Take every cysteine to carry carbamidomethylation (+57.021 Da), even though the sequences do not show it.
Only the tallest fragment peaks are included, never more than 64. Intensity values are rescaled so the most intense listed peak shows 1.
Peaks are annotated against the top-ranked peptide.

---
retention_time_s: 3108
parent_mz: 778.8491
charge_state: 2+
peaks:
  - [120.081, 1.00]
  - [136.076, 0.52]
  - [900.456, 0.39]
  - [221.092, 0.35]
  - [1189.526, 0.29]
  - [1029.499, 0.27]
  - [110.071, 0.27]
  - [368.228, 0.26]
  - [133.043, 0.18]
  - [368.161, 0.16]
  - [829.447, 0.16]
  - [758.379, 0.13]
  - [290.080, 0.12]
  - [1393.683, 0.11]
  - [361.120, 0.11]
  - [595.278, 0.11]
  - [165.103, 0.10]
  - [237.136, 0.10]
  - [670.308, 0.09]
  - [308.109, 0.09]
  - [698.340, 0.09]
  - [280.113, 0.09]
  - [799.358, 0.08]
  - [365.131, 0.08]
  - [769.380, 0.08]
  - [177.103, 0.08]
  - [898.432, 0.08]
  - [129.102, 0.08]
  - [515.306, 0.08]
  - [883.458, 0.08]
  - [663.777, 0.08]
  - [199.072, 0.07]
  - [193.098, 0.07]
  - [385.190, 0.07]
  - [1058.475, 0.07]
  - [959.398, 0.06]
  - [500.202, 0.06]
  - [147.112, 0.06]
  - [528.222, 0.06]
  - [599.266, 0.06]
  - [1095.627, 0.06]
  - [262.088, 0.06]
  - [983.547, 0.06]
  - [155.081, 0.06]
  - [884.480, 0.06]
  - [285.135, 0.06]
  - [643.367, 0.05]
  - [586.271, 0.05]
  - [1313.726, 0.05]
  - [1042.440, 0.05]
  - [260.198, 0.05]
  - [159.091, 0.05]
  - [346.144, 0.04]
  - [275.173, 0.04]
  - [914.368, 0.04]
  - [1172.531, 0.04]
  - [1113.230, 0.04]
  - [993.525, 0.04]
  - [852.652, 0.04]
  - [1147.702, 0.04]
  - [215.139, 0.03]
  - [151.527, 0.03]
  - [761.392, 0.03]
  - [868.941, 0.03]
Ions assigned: 368.228: y3 +HVL, 515.306: y4 +F, 643.367: y5 +Q, 758.379: y6 +D, 900.456: y8 +AA, 1029.499: y9 +E, 1189.526: y10 +C, 595.278: y10 2+, 221.092: b2 +YG, 368.161: b3 +F, 663.777: b11 2+, 586.271: y10-H2O 2+, 193.098: a2, 237.136: int. HV, 262.088: int. CE-CO, 280.113: int. FC-CO, 285.135: int. FH, 290.080: int. CE, 308.109: int. FC, 361.120: int. CEA, 528.222: int. DQFH, 110.071: imm(H), 120.081: imm(F), 133.043: imm(C(cam)), 136.076: imm(Y)
Top hit: YGFCEAADQFHVL
Chance of being right: 0.99
PTMs: only the fixed ones
Chemical formula: C71H97N17O21S
Precursor error: +4.5 ppm
Intensity explained: 67%
Bond coverage: 9 of 12
Species: Homo sapiens
Order taken from the database: Y1-G2, V12-L13

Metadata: The biological source of the sample is Homo sapiens. The experiment used HCD for fragmentation.